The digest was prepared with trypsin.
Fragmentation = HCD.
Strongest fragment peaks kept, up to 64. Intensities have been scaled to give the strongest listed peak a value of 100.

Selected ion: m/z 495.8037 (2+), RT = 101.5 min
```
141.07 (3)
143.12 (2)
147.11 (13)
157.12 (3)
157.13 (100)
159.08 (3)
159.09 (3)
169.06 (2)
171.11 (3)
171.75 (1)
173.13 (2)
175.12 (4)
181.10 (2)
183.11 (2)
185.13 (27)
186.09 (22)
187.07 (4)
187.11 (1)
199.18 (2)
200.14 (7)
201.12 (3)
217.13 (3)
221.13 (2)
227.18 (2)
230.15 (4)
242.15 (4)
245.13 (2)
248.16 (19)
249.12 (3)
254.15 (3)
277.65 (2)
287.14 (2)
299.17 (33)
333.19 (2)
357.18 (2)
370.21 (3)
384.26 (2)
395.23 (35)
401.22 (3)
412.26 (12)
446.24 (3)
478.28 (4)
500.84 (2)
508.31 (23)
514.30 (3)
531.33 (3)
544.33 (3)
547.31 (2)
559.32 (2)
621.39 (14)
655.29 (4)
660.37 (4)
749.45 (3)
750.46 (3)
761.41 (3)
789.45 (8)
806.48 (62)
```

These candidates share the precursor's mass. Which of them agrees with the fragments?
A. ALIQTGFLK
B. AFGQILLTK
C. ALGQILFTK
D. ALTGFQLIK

Result: C, ALGQILFTK. Ion matches (b and y): 3 for A, 2 for B, 10 for C and 3 for D.

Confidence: 0.99
Assignments: a2 (157.13) | y7 (806.48) | y3 (395.23) | internal-LGQ (299.17) | b2 (185.13) | y4 (508.31) | internal-GQ (186.09) | y2 (248.16) | y5 (621.39) | y1 (147.11) | internal-LGQI (412.26) | y7-17 (789.45) | b3 (242.15) | y2-18 (230.15) | y6 (749.45) | b4 (370.21) | internal-LG (171.11) | internal-FT (249.12) | internal-LG-28 (143.12) | internal-IL (227.18) | internal-FT-28 (221.13) | internal-IL-28 (199.18)